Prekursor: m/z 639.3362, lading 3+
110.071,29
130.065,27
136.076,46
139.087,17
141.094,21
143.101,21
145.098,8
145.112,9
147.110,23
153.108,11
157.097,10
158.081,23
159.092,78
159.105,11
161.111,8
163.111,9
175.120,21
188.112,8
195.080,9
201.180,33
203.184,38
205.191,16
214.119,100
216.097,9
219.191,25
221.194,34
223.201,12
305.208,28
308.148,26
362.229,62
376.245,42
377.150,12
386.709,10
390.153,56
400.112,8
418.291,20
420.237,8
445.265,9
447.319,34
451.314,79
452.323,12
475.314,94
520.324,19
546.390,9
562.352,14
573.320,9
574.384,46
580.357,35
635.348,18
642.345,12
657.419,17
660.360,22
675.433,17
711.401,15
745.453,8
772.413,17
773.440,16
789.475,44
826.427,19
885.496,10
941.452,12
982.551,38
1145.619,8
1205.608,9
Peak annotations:
451.31  y1 +K(+304.21)
580.36  y2 +E
711.40  y3 +M
826.43  y4 +D
941.45  y5 +D
362.23  b1 +(+304.21)-G
475.31  b2 +I
574.38  b3 +V
675.43  b4 +T
789.48  b5 +N
1205.61  b8 +WDD
562.35  y2-H2O
657.42  b4-H2O
447.32  a2
546.39  a3
159.09  immonium W
Candidates:
1) (+304.21)-GIVTNWDDMEK(+304.21) | confident
Molecular formula: C70[13C]14H134N20[15N]2O26S
Calculated monoisotopic mass: 1914.9971 Da
Observed mass: 1914.987 Da
Peptide ends: one end was not made by the enzyme
Order taken from the database: none

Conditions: The sample was sourced from Sus scrofa domesticus. Proteins were proteolysed with trypsin. For these measurements the instrument was Orbitrap Fusion and fragmentation was done by HCD.